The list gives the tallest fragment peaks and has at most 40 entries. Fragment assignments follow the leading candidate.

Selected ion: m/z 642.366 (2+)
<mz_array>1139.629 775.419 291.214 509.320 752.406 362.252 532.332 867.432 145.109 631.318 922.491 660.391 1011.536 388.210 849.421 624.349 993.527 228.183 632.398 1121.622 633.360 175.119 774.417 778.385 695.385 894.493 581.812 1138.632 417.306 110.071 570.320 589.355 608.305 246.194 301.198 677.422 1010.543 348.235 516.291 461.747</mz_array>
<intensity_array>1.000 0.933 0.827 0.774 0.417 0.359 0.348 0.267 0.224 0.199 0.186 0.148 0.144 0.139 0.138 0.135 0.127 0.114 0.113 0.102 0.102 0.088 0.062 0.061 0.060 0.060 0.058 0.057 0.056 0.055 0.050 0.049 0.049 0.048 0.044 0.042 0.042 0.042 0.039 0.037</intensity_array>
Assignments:
| m/z | ion |
|---|---|
| 291.214 | y1 |
| 362.252 | y2 |
| 509.320 | y3 |
| 624.349 | y4 |
| 695.385 | y5 |
| 752.406 | y6 |
| 867.432 | y7 |
| 417.306 | b1 |
| 532.332 | b2 |
| 589.355 | b3 |
| 660.391 | b4 |
| 775.419 | b5 |
| 388.210 | b5++ |
| 922.491 | b6 |
| 461.747 | b6++ |
| 993.527 | b7 |
| 849.421 | y7-H2O |
| 632.398 | a4 |
| 894.493 | a6 |
| 633.360 | parent-H2O++ |
| 145.109 | intact tag |
Sequence: (+144.10)-K(+144.10)DGADFAK(+144.10) [very strong, 99%]
Elemental formula: C49[13C]9H94N13[15N]3O16; Monoisotopic mass: 1282.7247 Da; Explained intensity: 71%; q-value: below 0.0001; Precursor neutral mass: 1282.717 Da

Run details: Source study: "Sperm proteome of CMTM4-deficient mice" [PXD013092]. In terms of species, the sample is from Mus musculus. enzyme=trypsin. Mass spectrometer used: Q Exactive.